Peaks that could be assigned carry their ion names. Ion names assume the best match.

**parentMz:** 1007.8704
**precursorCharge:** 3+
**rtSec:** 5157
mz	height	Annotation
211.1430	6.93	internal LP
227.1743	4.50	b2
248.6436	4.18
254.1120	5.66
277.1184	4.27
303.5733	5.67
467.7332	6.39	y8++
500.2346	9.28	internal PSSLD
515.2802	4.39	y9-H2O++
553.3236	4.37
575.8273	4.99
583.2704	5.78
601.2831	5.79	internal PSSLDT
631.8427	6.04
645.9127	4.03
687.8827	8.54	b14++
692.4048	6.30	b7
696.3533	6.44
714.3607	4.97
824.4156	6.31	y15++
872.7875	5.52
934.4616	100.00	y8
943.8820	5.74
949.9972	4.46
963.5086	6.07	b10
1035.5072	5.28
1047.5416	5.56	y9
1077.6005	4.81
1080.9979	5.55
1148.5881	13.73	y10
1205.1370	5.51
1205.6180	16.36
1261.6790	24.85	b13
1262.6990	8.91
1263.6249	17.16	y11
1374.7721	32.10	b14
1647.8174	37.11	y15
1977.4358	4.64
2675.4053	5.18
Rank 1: ILAVAHSPSSLGQLPSSLDTLPGYEEALR
How sure: probable
Elemental formula: C134H217N35O44; Calculated mass: 3020.5819 Da; Explained intensity: 70%; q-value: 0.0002; Source protein: Transmembrane protein 52B (TMEM52B, A0AAF6DLI6); Species: Bos taurus

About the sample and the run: Sample source (organism): Bos taurus. Conditions of this sample: strain: German Holstein; material: kidney cortex and medulla; medium: total mixed ration, 15% crude protein. Proteins were subjected to digestion with trypsin. Instrument for these spectra: Q Exactive HF.